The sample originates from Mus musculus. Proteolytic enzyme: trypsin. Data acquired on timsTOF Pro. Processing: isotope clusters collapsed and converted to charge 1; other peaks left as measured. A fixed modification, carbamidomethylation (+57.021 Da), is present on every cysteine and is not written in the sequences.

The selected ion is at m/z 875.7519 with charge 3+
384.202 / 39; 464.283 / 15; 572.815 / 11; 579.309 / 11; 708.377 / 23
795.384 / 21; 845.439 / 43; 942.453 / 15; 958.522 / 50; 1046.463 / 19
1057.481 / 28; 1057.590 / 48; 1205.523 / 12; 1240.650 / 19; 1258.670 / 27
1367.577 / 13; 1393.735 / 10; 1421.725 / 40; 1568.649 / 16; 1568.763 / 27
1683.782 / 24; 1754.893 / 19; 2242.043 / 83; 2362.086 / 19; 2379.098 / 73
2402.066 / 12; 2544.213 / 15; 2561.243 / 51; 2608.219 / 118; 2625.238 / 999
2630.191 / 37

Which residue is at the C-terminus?
K, lysine.

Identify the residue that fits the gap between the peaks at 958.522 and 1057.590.
Gap of 99.068 observed, consistent with residue mass 99.068 for valine (V).

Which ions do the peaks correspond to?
{"y4": 464.28, "y5": 579.31, "y7": 795.38, "y8": 942.45, "y9": 1057.48, "y11": 1367.58, "y13": 1568.65, "y19": 2242.04, "y20": 2379.10, "b3": 384.20, "b6": 708.38, "b7": 845.44, "b8": 958.52, "b9": 1057.59, "b10²⁺": 572.82, "b11": 1258.67, "b12": 1421.73, "b13": 1568.76, "b14": 1683.78, "y20-NH3": 2362.09, "b11-H2O": 1240.65, "a12": 1393.74, "p": 2625.24}

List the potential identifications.
VFHPNIHIVSNYM(ox)DFSEDGFLK
Confidence in the match: secure, 99%

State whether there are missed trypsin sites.
Missed sites: 0.